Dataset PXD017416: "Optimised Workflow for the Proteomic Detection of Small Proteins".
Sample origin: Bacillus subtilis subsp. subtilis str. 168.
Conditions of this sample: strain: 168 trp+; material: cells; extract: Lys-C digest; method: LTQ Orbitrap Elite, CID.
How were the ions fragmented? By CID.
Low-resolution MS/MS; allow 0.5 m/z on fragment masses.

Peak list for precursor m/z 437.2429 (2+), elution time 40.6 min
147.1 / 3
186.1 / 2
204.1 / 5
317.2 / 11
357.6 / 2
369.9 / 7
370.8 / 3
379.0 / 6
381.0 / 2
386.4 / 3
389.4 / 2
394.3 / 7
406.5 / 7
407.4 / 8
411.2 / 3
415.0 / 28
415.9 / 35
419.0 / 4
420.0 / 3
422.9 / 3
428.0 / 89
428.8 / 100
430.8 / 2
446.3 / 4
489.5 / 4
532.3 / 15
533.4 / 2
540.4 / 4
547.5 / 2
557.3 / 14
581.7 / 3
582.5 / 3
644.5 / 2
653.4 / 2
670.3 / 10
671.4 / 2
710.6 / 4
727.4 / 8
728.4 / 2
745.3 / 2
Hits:
1) (+43.01)-RLDEIGK - very likely
Modifications: carbamylation on the N-terminus
Elemental formula: C36H64N12O13
Calculated mass: 872.4716 Da
Error: -0.4 ppm
Intensity explained: 36%
Bond coverage: 4 of 6
Measured neutral mass: 872.471 Da
Assignments:
147.1 → y1
186.1 → y2-H2O
204.1 → y2
317.2 → y3
411.2 → b3-NH3
428.0 → prec-H2O²⁺
446.3 → y4
557.3 → b4
670.3 → b5
671.4 → b5 M+1
727.4 → b6
728.4 → b6 M+1